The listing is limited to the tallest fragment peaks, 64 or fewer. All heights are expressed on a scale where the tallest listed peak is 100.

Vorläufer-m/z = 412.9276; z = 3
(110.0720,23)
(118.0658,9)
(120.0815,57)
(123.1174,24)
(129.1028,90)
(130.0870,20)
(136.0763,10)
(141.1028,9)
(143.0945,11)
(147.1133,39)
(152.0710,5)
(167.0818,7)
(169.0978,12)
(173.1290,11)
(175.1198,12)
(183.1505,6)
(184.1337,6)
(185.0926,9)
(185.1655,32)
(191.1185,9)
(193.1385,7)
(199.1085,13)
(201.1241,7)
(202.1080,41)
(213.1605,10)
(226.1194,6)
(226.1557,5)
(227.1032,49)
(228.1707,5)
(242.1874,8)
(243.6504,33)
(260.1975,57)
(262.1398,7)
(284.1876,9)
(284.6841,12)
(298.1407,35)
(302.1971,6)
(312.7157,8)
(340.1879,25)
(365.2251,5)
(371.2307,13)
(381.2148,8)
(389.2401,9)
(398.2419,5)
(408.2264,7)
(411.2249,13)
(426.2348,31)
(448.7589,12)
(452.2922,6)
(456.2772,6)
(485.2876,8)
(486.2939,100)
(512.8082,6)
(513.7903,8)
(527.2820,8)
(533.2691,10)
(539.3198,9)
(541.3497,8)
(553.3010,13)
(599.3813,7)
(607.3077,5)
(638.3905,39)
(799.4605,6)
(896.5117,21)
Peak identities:
ion	m/z
y1+ +K	147.11
y2+ +L	260.20
y3+ +E	389.24
y4+ +P	486.29
y4++	243.65
y5+ +I	599.38
y7+ +AE	799.46
y8+ +P	896.51
y8++	448.76
y9++ +K	512.81
b2+ +IV	213.16
b6+	638.39
y1-H2O+	129.10
y1-NH3+	130.09
y2-H2O+	242.19
y3-H2O+	371.23
a2+	185.17
int PAE	298.14
int EIP	340.19
int PAEI	411.22
int KPAE	426.23
Putative peptide: IVKPAEIPELK
Est. probability: 99%
Next best: none
Modified residues: none; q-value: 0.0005; Protein match: Kanadaptin (SLC4A1AP, Q9BWU0); Residues: 523-533; Organism: Homo sapiens; Neutral mass: 1235.761 Da

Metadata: The sample analysed here came from Homo sapiens. The peptides result from digestion with trypsin. Spectra were recorded on Q Exactive using HCD fragmentation.